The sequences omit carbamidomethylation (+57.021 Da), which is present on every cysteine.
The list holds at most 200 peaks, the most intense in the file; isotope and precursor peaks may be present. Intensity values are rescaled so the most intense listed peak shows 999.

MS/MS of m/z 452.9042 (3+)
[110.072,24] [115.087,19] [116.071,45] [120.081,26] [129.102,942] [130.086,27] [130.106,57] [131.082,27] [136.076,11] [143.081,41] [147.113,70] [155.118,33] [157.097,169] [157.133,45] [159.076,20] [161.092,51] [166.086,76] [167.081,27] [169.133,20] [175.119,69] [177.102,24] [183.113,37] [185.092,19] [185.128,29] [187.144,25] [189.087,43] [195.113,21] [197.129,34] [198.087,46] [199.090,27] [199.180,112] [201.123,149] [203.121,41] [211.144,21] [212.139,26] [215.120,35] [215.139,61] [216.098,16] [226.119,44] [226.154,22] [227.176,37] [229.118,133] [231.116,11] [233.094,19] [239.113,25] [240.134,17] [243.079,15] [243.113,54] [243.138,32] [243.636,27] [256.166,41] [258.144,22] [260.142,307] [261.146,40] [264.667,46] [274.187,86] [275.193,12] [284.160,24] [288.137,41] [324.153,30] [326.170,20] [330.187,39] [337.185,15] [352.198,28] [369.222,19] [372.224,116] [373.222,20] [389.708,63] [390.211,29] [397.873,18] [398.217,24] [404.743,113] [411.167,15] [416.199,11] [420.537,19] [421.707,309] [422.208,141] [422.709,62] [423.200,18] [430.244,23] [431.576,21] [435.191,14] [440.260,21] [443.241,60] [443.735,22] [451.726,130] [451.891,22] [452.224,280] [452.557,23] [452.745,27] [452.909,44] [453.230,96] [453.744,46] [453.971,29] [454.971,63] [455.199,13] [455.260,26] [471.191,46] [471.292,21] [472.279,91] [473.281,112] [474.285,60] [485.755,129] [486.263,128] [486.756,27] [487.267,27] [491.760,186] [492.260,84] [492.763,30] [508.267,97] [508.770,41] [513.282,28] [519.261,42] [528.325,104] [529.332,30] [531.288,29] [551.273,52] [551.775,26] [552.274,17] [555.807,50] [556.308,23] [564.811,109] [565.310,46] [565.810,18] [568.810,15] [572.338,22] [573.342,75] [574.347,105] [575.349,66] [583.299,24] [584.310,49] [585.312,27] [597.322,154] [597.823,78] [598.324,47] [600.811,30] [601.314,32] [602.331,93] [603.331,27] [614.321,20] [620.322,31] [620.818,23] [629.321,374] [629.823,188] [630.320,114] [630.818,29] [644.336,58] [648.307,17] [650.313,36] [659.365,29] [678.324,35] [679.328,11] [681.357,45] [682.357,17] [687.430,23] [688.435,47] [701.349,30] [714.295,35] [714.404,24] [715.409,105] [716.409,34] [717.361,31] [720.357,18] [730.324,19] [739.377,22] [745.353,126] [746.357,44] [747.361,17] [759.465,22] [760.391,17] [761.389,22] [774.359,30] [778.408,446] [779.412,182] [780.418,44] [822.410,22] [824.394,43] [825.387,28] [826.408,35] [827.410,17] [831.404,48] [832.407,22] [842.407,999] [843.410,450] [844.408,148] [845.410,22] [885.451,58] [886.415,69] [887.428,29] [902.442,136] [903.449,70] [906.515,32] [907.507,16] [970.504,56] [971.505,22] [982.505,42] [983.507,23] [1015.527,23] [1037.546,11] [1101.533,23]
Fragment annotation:
147.11 y1
372.22 y3
519.26 y4
648.31 y5
745.35 y6
842.41 y7
421.71 y7^2
970.50 y8
485.76 y8^2
1101.53 y9
551.27 y9^2
600.81 y10^2
629.32 y11^2
157.10 b2
256.17 b3
130.09 y1-17
258.14 y2-17
455.26 y4-64
681.36 y6-64
778.41 y7-64
824.39 y7-18
825.39 y7-17
389.71 y7-64^2
1037.55 y9-64
568.81 y10-64^2
597.32 y11-64^2
620.32 y11-18^2
129.10 a2
431.58 p-64^3
452.91 p^3
195.11 internal PP
203.12 internal VM-28
226.12 internal PQ
226.15 internal KP
231.12 internal VM
260.14 internal MK
288.14 internal GVM
324.15 internal PPE
471.19 internal PPEM(ox)
130.11 a2 iso1
261.15 internal MK iso1
390.21 y7-64^2 iso1
422.21 y7^2 iso1
422.71 y7^2 iso2
551.78 y9^2 iso1
552.27 y9^2 iso2
597.82 y11-64^2 iso1
598.32 y11-64^2 iso2
601.31 y10^2 iso1
620.82 y11-18^2 iso1
629.82 y11^2 iso1
630.32 y11^2 iso2
630.82 y11^2 iso3
682.36 y6-64 iso1
746.36 y6 iso1
747.36 y6 iso2
779.41 y7-64 iso1
780.42 y7-64 iso2
843.41 y7 iso1
844.41 y7 iso2
845.41 y7 iso3
971.51 y8 iso1
Shortlist:
1) VGVMKPPEM(ox)PQK: very strong, 99%
PTMs: oxidation on M9; Calculated mass: 1355.6941 Da; Mass error: -2.5 ppm; Source protein: Forkhead box protein R2 (FOXR2, Q6PJQ5); Species: Homo sapiens; Neutral mass: 1355.691 Da; Order not shown by the fragments: P10-Q11

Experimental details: Sample from Homo sapiens. Proteins were digested with trypsin. How were the ions fragmented? By HCD.